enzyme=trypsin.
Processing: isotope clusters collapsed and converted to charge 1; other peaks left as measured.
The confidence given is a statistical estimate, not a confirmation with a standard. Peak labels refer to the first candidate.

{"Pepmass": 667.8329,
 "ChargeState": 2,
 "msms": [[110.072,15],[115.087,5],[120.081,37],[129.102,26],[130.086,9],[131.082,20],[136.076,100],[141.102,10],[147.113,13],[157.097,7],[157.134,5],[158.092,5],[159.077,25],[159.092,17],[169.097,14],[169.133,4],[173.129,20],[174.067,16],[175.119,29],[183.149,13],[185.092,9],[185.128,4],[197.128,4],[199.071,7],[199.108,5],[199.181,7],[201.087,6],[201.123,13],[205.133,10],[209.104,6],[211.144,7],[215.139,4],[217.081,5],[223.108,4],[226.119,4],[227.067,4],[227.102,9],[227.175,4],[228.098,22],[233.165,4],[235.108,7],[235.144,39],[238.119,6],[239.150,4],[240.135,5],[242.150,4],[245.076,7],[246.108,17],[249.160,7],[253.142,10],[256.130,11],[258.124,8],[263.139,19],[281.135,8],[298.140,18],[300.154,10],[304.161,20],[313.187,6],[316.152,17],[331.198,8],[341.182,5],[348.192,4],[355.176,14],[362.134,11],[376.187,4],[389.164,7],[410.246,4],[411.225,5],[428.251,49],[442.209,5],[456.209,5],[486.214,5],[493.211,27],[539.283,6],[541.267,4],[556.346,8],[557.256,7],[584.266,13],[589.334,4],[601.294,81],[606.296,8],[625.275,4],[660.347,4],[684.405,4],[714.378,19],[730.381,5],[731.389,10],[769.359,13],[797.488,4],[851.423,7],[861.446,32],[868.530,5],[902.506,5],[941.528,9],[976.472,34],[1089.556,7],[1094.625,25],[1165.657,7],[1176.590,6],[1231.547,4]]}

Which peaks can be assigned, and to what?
{"120.081": "immonium F", "131.082": "a2", "158.092": "y1-NH3", "159.077": "b2", "175.119": "y1", "228.098": "b3-H2O", "246.108": "b3", "298.140": "PAE internal", "304.161": "y2", "316.152": "SLD internal", "341.182": "b4-H2O", "376.187": "LDF internal", "411.225": "IPAE internal", "456.209": "b5-H2O", "584.266": "y5-NH3", "601.294": "y5", "714.378": "y6", "861.446": "y7", "976.472": "y8", "1089.556": "y9", "1176.590": "y10"}

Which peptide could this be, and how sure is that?
SASLDFIPAEER - high, 99%

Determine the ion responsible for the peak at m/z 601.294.
Ion: y5. m/z: 601.294. Corresponds to the last 5 residues (PAEER), charge 1+.

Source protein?
Peptide-methionine (R)-S-oxide reductase (LOC118262203, A0A9R0EEV5, Spodoptera frugiperda), residues 165 to 176; it is shared, with other genes numbering 1.